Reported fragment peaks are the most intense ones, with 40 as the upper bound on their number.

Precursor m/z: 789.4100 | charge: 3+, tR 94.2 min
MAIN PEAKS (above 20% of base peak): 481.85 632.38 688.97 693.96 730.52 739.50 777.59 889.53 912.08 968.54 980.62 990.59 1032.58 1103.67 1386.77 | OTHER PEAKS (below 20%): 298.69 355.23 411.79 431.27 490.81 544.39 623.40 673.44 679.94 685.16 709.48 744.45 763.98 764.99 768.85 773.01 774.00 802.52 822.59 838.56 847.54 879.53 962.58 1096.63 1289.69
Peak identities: 298.69 b3^2, 355.23 b4^2, 411.79 b5^2, 431.27 y3, 490.81 b7^2, 544.39 y4, 623.40 b10-H2O^2, 632.38 b10^2, 673.44 y5, 679.94 b11-H2O^2, 685.16 y12-H2O^2, 688.97 b11^2, 693.96 y12^2, 709.48 b4, 730.52 b12-H2O^2, 739.50 b12^2, 744.45 y13^2, 763.98 y14-H2O^2, 773.01 y14^2, 774.00 b13-H2O^2, 802.52 y6, 822.59 b5, 838.56 b14-H2O^2, 847.54 b14^2, 879.53 b6, 889.53 y7, 912.08 b15^2, 962.58 b7-H2O, 968.54 b16^2, 980.62 b7, 990.59 y8, 1032.58 b17^2, 1096.63 b18^2, 1103.67 y9, 1289.69 y11, 1386.77 y12
Possible identities: {"[TMT6plex]-DHNLLGTPGEITSEELQQR": "99%"}
Matched intensity: 91%
Backbone bonds with an ion: 15 of 18
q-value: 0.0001
Source protein: E3 ubiquitin-protein ligase RNF6 (RNF6, Q9Y252)
Protein positions: 57-75
Order not shown by the fragments: D1-N3, G9-E10

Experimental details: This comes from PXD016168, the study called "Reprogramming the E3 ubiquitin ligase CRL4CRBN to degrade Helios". Sampled organism(s): Homo sapiens. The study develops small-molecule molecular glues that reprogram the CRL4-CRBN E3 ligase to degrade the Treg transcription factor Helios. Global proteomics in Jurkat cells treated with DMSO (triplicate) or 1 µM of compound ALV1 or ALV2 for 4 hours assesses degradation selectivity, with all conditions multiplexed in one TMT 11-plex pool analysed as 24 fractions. The protease used was trypsin. The peptide ions were fragmented by CID; the mass spectrometer was Orbitrap Fusion Lumos. The fragment scans are low resolution (about ±0.5 m/z).